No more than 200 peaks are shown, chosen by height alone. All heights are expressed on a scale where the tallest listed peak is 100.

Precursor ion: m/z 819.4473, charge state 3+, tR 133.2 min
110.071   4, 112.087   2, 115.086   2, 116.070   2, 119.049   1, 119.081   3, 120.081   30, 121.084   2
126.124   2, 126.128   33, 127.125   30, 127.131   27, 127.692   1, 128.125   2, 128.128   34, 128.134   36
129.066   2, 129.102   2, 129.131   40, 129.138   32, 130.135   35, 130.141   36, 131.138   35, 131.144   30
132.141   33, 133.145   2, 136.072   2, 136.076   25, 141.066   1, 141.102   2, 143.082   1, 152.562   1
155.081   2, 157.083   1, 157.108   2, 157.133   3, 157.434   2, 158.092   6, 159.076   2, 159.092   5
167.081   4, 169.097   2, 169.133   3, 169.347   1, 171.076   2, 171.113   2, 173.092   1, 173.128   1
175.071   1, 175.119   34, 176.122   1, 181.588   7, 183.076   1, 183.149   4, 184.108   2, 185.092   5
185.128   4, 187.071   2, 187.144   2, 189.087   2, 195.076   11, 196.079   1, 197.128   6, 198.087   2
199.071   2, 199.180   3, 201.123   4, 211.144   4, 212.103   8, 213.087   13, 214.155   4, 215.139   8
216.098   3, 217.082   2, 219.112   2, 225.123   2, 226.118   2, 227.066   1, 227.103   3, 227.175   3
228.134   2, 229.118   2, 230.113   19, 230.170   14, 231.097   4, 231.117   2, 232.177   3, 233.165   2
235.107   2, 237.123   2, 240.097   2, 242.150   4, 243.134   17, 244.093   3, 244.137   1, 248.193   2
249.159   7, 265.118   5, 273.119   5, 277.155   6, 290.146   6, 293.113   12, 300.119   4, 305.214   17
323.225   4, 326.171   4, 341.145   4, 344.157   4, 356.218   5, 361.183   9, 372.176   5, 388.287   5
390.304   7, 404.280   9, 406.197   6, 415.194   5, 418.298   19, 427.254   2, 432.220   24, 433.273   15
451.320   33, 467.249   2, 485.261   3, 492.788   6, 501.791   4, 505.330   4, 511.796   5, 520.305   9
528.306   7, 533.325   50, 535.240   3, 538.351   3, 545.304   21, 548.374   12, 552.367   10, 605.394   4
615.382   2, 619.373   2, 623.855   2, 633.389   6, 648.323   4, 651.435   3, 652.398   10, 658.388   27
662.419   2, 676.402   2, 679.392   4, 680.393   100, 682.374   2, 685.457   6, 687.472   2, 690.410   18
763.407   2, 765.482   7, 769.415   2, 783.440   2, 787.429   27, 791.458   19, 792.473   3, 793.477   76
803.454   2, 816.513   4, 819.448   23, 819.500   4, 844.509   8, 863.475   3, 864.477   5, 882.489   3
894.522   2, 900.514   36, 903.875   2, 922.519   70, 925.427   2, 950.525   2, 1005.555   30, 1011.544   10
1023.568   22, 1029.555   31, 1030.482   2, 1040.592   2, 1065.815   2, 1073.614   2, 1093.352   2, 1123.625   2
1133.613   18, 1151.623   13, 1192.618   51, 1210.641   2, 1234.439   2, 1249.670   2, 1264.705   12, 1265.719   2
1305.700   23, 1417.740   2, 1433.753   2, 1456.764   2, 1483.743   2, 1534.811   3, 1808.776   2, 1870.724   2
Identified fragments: 175.119 y1, 290.146 y2, 361.183 y3, 432.220 y4, 545.304 y5, 658.388 y6, 787.429 y7, 900.514 y8, 1029.555 y9, 1192.618 y10, 1305.700 y11, 1433.753 y12, 1534.811 y13, 418.298 b1, 533.325 b2, 680.393 b3, 793.477 b4, 922.519 b5, 1023.568 b6, 1151.623 b7, 1264.705 b8, 157.108 y1-H2O, 158.092 y1-NH3, 273.119 y2-NH3, 344.157 y3-NH3, 415.194 y4-NH3, 769.415 y7-H2O, 1011.544 y9-H2O, 1005.555 b6-H2O, 1133.613 b7-H2O, 390.304 a1, 505.330 a2, 652.398 a3, 765.482 a4, 894.522 a5, 1123.625 a7, 819.448 precursor 3+, 115.086 AA-CO internal, 143.082 AA internal, 157.133 LA-CO internal, 159.076 AD-CO internal, 185.128 LA internal, 187.071 AD internal, 199.180 IL-CO internal, 212.103 TQ-H2O internal, 213.087 ET-H2O internal, 214.155 QL-CO internal, 215.139 LE-CO internal, 225.123 LE-H2O internal, 227.175 IL internal, 230.113 TQ internal, 231.097 ET internal, 242.150 QL internal, 243.134 LE internal, 249.159 LY-CO internal, 265.118 YE-CO internal, 277.155 LY internal, 293.113 YE internal, 356.218 LEI internal, 372.176 ELE internal, 406.197 LYE internal, 427.254 EILA internal, 485.261 ELEI internal, 535.240 YELE internal, 112.087 Imm-R-NH3, 120.081 Imm-F, 136.076 Imm-Y, 305.214 tag ion, 126.124 tag reporter, 126.128 tag reporter, 127.125 tag reporter, 127.131 tag reporter, 128.125 tag reporter, 128.128 tag reporter, 128.134 tag reporter, 129.131 tag reporter, 129.138 tag reporter, 130.135 tag reporter, 130.141 tag reporter, 131.138 tag reporter, 131.144 tag reporter, 132.141 tag reporter, 133.145 tag reporter, 121.084 Imm-F iso1, 176.122 y1 iso1, 231.117 TQ internal iso1, 244.137 LE internal iso1, 1265.719 b8 iso1
Assignment: (tmtpro)-LDFLETQLYELEILAADR
Conf.: secure
Chemical formula: C106[13C]7H179N23[15N]2O35
Calculated monoisotopic mass: 2455.3171 Da
Precursor mass error: +1.2 ppm
Backbone bonds with an ion: 17 of 17
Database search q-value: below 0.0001
From protein: FAT atypical cadherin 1 (Fat1, A0A1L1SQU7)
Protein positions: 211-228
Observed mass: 2455.320 Da
Residues the ladder does not order: none

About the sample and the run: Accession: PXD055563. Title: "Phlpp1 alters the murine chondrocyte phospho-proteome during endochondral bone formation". The sample originates from Mus musculus. Sample details: material: chondrocytes; extract: total protein (unenriched); fraction: 06. The peptides come from proteins digested with trypsin. Spectra from Orbitrap Fusion Lumos.